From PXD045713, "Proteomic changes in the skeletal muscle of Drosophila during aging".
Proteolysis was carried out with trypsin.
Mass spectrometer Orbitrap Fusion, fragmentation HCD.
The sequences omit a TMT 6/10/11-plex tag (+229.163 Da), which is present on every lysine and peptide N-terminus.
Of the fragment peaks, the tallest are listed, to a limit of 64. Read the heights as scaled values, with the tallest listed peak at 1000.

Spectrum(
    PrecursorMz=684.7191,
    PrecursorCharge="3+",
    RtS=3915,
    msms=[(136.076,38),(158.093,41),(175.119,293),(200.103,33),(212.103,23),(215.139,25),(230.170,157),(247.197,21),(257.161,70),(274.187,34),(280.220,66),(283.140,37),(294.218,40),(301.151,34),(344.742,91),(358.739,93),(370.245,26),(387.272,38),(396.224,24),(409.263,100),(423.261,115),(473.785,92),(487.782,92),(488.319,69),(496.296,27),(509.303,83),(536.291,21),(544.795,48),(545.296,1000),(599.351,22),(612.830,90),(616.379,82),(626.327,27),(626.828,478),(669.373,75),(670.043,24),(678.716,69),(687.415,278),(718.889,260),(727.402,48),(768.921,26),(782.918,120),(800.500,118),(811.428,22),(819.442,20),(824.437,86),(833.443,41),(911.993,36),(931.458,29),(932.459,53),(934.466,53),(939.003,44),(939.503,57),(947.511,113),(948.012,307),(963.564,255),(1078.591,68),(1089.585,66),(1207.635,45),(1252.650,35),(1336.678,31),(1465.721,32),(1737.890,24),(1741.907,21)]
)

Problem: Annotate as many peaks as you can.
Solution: y1 = 175.119 | y2 = 274.187 | y3 = 387.272 | y4 = 488.319 | y5 = 616.379 | y6 = 687.415 | y7 = 800.500 | y8 = 963.564 | y9 = 1078.591 | y10 = 1207.635 | y11 = 1336.678 | y12 = 1465.721 | b1++ = 294.218 | b2++ = 358.739 | b3++ = 423.261 | b4++ = 487.782 | b5 = 1089.585 | b5++ = 545.296 | b6 = 1252.650 | b6++ = 626.828 | b8++ = 718.889 | b9++ = 782.918 | b10++ = 833.443 | y1-NH3 = 158.093 | y2-NH3 = 257.161 | y3-NH3 = 370.245 | y5-NH3 = 599.351 | b5-H2O++ = 536.291 | b10-H2O++ = 824.437 | p-H2O+++ = 678.716 | internal AQ = 200.103 | internal TL = 215.139 | internal AQT-H2O = 283.140 | internal AQT = 301.151 | immonium Y = 136.076 | tag ion = 230.170

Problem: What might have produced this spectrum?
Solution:
#1 KEEEDYIAQTLVR: 99%

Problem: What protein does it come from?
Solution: Paramyosin, short form (Prm, P35416), residues 197 to 209.

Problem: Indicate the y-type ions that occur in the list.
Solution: y1, y2, y3, y4, y5, y6, y7, y8, y9, y10, y11 and y12.